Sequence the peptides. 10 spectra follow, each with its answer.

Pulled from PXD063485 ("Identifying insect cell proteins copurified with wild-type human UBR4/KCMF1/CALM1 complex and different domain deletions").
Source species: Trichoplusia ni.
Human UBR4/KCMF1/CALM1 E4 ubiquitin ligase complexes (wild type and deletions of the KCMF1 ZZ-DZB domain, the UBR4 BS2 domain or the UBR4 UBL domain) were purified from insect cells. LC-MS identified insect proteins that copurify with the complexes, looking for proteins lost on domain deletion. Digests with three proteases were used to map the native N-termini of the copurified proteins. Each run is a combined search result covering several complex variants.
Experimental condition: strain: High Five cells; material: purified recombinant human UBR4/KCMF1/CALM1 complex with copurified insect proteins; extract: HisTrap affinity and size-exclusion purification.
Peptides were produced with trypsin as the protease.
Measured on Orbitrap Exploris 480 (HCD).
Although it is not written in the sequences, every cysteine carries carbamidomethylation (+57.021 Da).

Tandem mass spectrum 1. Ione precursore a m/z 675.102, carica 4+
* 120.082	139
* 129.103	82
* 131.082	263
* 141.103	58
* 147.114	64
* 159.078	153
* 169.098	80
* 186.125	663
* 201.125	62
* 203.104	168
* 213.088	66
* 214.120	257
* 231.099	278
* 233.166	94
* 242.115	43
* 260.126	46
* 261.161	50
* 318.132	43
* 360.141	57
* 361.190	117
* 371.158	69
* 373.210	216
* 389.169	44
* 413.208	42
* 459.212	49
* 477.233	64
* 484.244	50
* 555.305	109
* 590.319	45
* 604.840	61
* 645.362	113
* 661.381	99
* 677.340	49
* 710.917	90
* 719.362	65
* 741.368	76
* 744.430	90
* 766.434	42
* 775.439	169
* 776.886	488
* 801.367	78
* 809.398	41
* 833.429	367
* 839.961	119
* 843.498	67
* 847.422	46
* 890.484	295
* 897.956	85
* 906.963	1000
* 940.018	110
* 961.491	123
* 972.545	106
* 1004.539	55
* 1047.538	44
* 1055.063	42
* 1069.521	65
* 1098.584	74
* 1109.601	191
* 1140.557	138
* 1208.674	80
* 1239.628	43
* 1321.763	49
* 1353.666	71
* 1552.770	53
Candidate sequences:
1) SATELSTEVTEEVLVHEVVGSKPEK (0.99)
Identified fragments: 129.10 -> y_1-H2O | 131.08 -> a_2 | 147.11 -> y_1 | 159.08 -> b_2 | 242.12 -> b_3-H2O | 260.13 -> b_3 | 318.13 -> internal-STE | 360.14 -> internal-TEE | 371.16 -> b_4-H2O | 373.21 -> y_3 | 389.17 -> b_4 | 459.21 -> internal-EVTE | 484.24 -> b_5-H2O | 555.31 -> y_10(2+) | 604.84 -> y_11(2+) | 645.36 -> y_6 | 661.38 -> y_12(2+) | 710.92 -> y_13(2+) | 744.43 -> y_7 | 766.43 -> y_14-H2O(2+) | 775.44 -> y_14(2+) | 801.37 -> b_8-H2O | 839.96 -> y_15(2+) | 843.50 -> y_8 | 890.48 -> y_16(2+) | 940.02 -> y_17(2+) | 972.55 -> y_9 | 1004.54 -> y_18(2+) | 1055.06 -> y_19(2+) | 1098.58 -> y_20(2+) | 1109.60 -> y_10 | 1208.67 -> y_11 | 1321.76 -> y_12

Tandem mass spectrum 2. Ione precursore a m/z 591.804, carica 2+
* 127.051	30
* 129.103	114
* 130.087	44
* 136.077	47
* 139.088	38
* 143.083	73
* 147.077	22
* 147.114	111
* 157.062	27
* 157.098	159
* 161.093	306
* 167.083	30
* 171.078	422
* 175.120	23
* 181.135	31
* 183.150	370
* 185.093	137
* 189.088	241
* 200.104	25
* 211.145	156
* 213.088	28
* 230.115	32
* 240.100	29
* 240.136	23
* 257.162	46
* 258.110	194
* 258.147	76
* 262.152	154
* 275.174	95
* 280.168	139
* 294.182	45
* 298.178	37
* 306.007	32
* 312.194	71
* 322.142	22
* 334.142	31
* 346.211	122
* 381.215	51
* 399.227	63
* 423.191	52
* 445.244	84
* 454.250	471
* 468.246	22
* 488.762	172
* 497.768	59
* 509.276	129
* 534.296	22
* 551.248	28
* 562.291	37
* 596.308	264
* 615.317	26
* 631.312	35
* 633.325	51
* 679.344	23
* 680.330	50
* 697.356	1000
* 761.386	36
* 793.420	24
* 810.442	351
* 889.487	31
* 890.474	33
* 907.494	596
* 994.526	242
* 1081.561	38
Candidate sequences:
1) TSSPITSYAQK (0.99)
Identified fragments: 129.10 -> y_1-H2O | 130.09 -> y_1-NH3 | 136.08 -> immonium Y | 147.11 -> y_1 | 157.10 -> internal-SP-CO | 161.09 -> a_2 | 167.08 -> internal-SP-H2O | 171.08 -> b_2-H2O | 183.15 -> internal-PI-CO | 185.09 -> internal-SP | 189.09 -> b_2 | 200.10 -> internal-AQ | 211.15 -> internal-PI | 257.16 -> y_2-H2O | 258.11 -> b_3-H2O | 258.15 -> y_2-NH3 | 275.17 -> y_2 | 280.17 -> internal-SPI-H2O | 294.18 -> internal-PIT-H2O | 298.18 -> internal-SPI | 312.19 -> internal-PIT | 322.14 -> internal-SYA | 346.21 -> y_3 | 399.23 -> internal-SPIT | 423.19 -> internal-TSYA | 445.24 -> y_8-H2O(2+) | 454.25 -> y_8(2+) | 468.25 -> b_5-H2O | 488.76 -> y_9-H2O(2+) | 497.77 -> y_9(2+) | 509.28 -> y_4 | 562.29 -> internal-PITSY | 596.31 -> y_5 | 633.33 -> internal-PITSYA | 679.34 -> y_6-H2O | 680.33 -> y_6-NH3 | 697.36 -> y_6 | 793.42 -> y_7-NH3 | 810.44 -> y_7 | 889.49 -> y_8-H2O | 890.47 -> y_8-NH3 | 907.49 -> y_8 | 994.53 -> y_9 | 1081.56 -> y_10

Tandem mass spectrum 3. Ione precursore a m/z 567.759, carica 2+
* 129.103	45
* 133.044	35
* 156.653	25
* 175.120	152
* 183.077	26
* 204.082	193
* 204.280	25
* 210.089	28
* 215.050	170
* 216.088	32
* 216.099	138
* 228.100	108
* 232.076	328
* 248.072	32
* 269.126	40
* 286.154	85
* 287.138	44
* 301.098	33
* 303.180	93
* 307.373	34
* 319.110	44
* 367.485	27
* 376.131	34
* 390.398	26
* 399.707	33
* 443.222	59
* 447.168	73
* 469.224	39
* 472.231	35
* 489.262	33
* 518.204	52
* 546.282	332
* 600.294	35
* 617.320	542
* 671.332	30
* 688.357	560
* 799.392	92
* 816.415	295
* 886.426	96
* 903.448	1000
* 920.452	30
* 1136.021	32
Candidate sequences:
1) ACSQAAGWQR (0.99)
Identified fragments: 133.04 -> immonium C(cam) | 175.12 -> y_1 | 204.08 -> a_2 | 216.10 -> internal-SQ | 232.08 -> b_2 | 248.07 -> internal-CS | 269.13 -> internal-SQA-H2O | 286.15 -> y_2-NH3 | 287.14 -> internal-SQA | 301.10 -> b_3-H2O | 303.18 -> y_2 | 319.11 -> b_3 | 376.13 -> internal-CSQ | 443.22 -> y_8-H2O(2+) | 447.17 -> b_4 | 472.23 -> y_3-NH3 | 489.26 -> y_3 | 518.20 -> b_5 | 546.28 -> y_4 | 600.29 -> y_5-NH3 | 617.32 -> y_5 | 671.33 -> y_6-NH3 | 688.36 -> y_6 | 799.39 -> y_7-NH3 | 816.42 -> y_7 | 886.43 -> y_8-NH3 | 903.45 -> y_8

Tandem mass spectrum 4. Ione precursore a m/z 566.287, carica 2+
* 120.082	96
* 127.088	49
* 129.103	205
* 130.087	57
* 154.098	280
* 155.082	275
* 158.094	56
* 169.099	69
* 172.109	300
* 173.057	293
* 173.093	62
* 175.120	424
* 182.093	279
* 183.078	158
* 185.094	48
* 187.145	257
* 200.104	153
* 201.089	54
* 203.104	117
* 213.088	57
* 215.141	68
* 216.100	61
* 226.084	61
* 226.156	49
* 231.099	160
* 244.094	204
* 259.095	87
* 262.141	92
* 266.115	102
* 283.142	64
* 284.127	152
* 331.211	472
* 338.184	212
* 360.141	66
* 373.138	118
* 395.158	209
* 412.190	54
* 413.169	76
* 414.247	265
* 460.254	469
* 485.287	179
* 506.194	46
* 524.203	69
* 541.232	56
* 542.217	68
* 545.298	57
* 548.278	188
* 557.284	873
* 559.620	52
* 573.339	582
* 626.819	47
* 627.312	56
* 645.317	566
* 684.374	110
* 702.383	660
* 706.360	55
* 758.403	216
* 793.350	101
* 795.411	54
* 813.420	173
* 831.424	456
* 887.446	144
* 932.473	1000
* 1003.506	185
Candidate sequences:
1) QATEELEGVR (0.99)
Identified fragments: 155.08 -> internal-AT-H2O | 158.09 -> y_1-NH3 | 172.11 -> a_2 | 173.09 -> internal-AT | 175.12 -> y_1 | 182.09 -> b_2-H2O | 183.08 -> b_2-NH3 | 200.10 -> b_2 | 203.10 -> internal-TE-CO | 213.09 -> internal-TE-H2O | 231.10 -> internal-TE | 259.10 -> internal-EE | 283.14 -> b_3-H2O | 284.13 -> b_3-NH3 | 331.21 -> y_3 | 360.14 -> internal-TEE | 412.19 -> b_4-H2O | 413.17 -> b_4-NH3 | 460.25 -> y_4 | 541.23 -> b_5-H2O | 542.22 -> b_5-NH3 | 557.28 -> p-H2O(2+) | 573.34 -> y_5 | 684.37 -> y_6-H2O | 702.38 -> y_6 | 813.42 -> y_7-H2O | 831.42 -> y_7 | 932.47 -> y_8 | 1003.51 -> y_9

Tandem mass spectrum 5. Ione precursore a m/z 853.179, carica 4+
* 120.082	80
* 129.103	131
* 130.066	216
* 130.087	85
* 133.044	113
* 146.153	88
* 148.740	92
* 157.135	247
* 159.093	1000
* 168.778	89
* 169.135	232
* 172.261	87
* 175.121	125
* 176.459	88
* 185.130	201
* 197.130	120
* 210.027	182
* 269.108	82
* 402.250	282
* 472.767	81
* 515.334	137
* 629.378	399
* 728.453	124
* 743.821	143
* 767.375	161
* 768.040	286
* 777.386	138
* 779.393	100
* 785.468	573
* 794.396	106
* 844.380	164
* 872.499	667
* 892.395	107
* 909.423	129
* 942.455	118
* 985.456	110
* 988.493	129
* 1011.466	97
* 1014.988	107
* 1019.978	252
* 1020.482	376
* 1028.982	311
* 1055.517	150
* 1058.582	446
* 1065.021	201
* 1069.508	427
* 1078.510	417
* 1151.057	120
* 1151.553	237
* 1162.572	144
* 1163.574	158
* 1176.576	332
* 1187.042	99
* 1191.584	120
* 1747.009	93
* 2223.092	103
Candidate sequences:
1) LGIATTSCHGYIIGEHGDSSVPVWSGVNIAGVR (0.90)
Identified fragments: 133.04 -> immonium C(cam) | 157.14 -> internal-IA-CO | 159.09 -> immonium W | 169.14 -> internal-VP-CO | 175.12 -> y_1 | 185.13 -> internal-IA | 197.13 -> internal-VP | 402.25 -> y_4 | 515.33 -> y_5 | 629.38 -> y_6 | 728.45 -> y_7 | 785.47 -> y_8 | 872.50 -> y_9 | 985.46 -> b_19(2+) | 1019.98 -> b_20-H2O(2+) | 1020.48 -> b_20-H2O(2+) iso1 | 1028.98 -> b_20(2+) | 1058.58 -> y_10 | 1069.51 -> b_21-H2O(2+) | 1078.51 -> b_21(2+) | 1176.58 -> b_23(2+)

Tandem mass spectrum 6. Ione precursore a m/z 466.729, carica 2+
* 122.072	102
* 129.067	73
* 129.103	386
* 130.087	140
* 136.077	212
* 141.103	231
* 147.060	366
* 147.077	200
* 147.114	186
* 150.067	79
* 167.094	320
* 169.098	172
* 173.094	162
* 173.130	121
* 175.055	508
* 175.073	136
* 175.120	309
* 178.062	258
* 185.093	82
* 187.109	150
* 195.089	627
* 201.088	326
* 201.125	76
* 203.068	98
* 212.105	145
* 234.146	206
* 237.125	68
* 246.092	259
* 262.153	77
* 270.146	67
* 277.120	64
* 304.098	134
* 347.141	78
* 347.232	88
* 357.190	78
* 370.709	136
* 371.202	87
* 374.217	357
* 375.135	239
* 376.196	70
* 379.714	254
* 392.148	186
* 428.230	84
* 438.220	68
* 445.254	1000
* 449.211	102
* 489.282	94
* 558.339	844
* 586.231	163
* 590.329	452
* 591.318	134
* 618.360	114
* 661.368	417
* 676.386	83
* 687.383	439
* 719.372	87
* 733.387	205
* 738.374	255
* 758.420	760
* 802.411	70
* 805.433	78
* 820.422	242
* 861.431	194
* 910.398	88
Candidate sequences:
1) GHFEDLSK (0.90)
Identified fragments: 129.10 -> y_1-H2O | 130.09 -> y_1-NH3 | 147.11 -> y_1 | 167.09 -> a_2 | 195.09 -> b_2 | 234.15 -> y_2 | 347.23 -> y_3 | 438.22 -> y_7(2+) | 586.23 -> b_5 | 738.37 -> y_6

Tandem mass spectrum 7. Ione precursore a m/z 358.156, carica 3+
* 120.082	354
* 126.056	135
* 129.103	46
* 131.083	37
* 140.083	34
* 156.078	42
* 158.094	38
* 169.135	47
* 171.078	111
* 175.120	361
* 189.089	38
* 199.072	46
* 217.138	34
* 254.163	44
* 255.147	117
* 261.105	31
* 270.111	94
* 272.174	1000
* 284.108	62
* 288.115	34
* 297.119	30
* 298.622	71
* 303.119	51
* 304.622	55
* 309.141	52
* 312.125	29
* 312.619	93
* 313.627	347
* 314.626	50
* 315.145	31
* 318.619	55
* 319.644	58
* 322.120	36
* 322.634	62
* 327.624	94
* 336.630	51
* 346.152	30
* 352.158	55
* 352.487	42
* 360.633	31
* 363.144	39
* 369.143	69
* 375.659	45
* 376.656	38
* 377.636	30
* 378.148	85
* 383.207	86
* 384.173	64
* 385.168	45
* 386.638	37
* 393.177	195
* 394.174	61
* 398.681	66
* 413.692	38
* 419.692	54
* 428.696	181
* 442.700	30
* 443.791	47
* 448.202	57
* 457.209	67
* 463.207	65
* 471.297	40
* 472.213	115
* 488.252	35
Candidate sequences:
1) ESGPDGEEPR (0.90)
Identified fragments: 158.09 -> y_1-NH3 | 175.12 -> y_1 | 189.09 -> a_2 | 199.07 -> b_2-H2O | 254.16 -> y_2-H2O | 255.15 -> y_2-NH3 | 272.17 -> y_2 | 352.16 -> p-H2O(3+) | 352.49 -> p-NH3(3+) | 383.21 -> y_3-H2O | 419.69 -> y_8-H2O(2+) | 428.70 -> y_8(2+) | 463.21 -> y_9-H2O(2+) | 472.21 -> y_9(2+)

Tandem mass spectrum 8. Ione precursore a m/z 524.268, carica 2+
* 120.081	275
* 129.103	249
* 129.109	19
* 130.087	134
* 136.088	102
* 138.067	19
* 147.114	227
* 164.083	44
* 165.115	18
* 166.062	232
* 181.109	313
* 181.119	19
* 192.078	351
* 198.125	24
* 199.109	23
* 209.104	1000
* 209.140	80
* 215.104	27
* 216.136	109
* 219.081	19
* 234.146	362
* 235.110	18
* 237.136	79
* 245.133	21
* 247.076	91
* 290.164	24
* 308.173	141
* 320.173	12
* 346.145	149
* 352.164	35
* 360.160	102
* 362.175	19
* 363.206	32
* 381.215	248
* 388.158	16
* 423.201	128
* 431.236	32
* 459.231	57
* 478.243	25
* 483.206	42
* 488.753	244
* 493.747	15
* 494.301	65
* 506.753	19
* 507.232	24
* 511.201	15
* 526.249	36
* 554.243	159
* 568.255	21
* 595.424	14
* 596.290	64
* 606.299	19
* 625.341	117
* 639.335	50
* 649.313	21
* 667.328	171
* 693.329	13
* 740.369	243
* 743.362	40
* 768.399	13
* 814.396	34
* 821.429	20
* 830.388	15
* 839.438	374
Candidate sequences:
1) AHVDMLFSK (0.99)
Identified fragments: 120.08 -> immonium F | 129.10 -> y_1-H2O | 130.09 -> y_1-NH3 | 147.11 -> y_1 | 181.11 -> a_2 | 209.10 -> b_2 | 209.14 -> internal-HV-CO | 215.10 -> internal-VD | 216.14 -> y_2-H2O | 219.08 -> internal-DM-CO | 234.15 -> y_2 | 235.11 -> internal-FS | 237.14 -> internal-HV | 245.13 -> internal-ML | 247.08 -> internal-DM | 290.16 -> b_3-H2O | 308.17 -> b_3 | 346.15 -> internal-VDM | 352.16 -> internal-HVD | 360.16 -> internal-DML | 362.18 -> y_6-NH3(2+) | 363.21 -> y_3-H2O | 381.22 -> y_3 | 423.20 -> b_4 | 459.23 -> internal-VDML | 483.21 -> internal-HVDM | 488.75 -> y_8(2+) | 494.30 -> y_4 | 507.23 -> internal-DMLF | 526.25 -> a_5 | 554.24 -> b_5 | 625.34 -> y_5 | 639.34 -> a_6 | 649.31 -> b_6-H2O | 667.33 -> b_6 | 740.37 -> y_6 | 814.40 -> b_7 | 821.43 -> y_7-H2O | 839.44 -> y_7

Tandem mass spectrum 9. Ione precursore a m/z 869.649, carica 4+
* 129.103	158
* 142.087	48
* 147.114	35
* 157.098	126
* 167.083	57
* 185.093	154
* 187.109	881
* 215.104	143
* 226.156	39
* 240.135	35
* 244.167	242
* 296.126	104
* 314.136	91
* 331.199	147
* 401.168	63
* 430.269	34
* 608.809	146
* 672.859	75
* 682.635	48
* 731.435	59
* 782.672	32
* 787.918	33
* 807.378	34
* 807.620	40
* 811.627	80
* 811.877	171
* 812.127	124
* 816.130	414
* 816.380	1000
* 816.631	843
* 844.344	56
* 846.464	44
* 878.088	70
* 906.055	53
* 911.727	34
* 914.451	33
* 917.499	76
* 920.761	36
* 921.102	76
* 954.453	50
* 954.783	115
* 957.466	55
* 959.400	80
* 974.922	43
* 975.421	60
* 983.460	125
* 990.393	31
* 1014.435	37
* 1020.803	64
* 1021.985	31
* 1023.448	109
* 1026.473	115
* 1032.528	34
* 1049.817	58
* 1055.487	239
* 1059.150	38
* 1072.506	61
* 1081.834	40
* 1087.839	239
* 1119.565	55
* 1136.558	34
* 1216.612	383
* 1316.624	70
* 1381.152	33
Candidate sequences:
1) DVPSESTETEEKTESHDTEKPSDADTTVVSPK (0.99)
Identified fragments: 129.10 -> y_1-H2O | 147.11 -> y_1 | 157.10 -> y_3-H2O(2+) | 167.08 -> internal-PS-H2O | 185.09 -> internal-PS | 187.11 -> a_2 | 215.10 -> b_2 | 226.16 -> y_2-H2O | 244.17 -> y_2 | 296.13 -> internal-PSE-H2O | 314.14 -> internal-PSE | 331.20 -> y_3 | 401.17 -> internal-PSES | 430.27 -> y_4 | 608.81 -> y_12(2+) | 672.86 -> y_13(2+) | 731.44 -> y_7 | 816.13 -> y_30(4+) | 816.38 -> y_30(4+) iso1 | 816.63 -> y_30(4+) iso2 | 846.46 -> y_8 | 917.50 -> y_9 | 920.76 -> y_25(3+) | 921.10 -> y_25(3+) iso1 | 954.45 -> y_26(3+) | 954.78 -> y_26(3+) iso1 | 957.47 -> y_18(2+) | 983.46 -> y_27(3+) | 1021.99 -> y_19(2+) | 1026.47 -> y_28(3+) | 1032.53 -> y_10 | 1055.49 -> y_29(3+) | 1072.51 -> y_20(2+) | 1087.84 -> y_30(3+) | 1119.57 -> y_11 | 1136.56 -> y_21(2+) | 1216.61 -> y_12

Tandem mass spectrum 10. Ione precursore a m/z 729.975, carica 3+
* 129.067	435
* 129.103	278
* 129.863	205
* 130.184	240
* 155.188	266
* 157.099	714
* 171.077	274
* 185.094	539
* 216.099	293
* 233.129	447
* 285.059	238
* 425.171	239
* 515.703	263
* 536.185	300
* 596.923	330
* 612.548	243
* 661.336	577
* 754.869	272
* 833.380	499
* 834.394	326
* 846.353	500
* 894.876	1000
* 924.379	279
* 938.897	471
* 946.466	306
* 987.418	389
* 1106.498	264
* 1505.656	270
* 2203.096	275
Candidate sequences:
1) GASPSPYCDFCLGDDRENK (0.90)
Identified fragments: 129.07 -> b_2 | 129.10 -> y_1-H2O | 216.10 -> b_3 | 536.19 -> internal-PYCD | 661.34 -> y_5 | 833.38 -> y_7 | 846.35 -> y_13(2+) | 894.88 -> y_14(2+) | 946.47 -> y_8 | 1106.50 -> y_9